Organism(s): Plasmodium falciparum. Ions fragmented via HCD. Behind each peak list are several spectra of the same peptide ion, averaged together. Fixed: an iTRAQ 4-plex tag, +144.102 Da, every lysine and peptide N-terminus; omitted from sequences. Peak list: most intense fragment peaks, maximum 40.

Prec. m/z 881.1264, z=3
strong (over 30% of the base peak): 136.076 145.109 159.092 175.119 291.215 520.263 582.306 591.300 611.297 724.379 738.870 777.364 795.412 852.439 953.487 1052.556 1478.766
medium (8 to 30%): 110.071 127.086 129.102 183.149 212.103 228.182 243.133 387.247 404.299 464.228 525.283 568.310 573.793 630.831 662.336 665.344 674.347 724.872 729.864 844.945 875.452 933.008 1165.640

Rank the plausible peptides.
FNNAADKNPSEIVTQIFSMAR (confidence 0.99)

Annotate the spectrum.
145.109 → intact tag
175.119 → y1+
212.103 → internal NP
243.133 → internal EI
387.247 → internal KN
464.228 → y4+
520.263 → b3+
525.283 → b7++
573.793 → b8-NH3++
582.306 → b8++
591.300 → b4+
611.297 → y5+
630.831 → b9++
662.336 → b5+
665.344 → b10-H2O++
674.347 → b10++
724.379 → y6+
729.864 → b11-H2O++
738.870 → b11++
777.364 → b6+
795.412 → b12++
844.945 → b13++
852.439 → y7+
875.452 → prec-NH3+++
933.008 → y15++
953.487 → y8+
1052.556 → y9+
1165.640 → y10+
1478.766 → y13+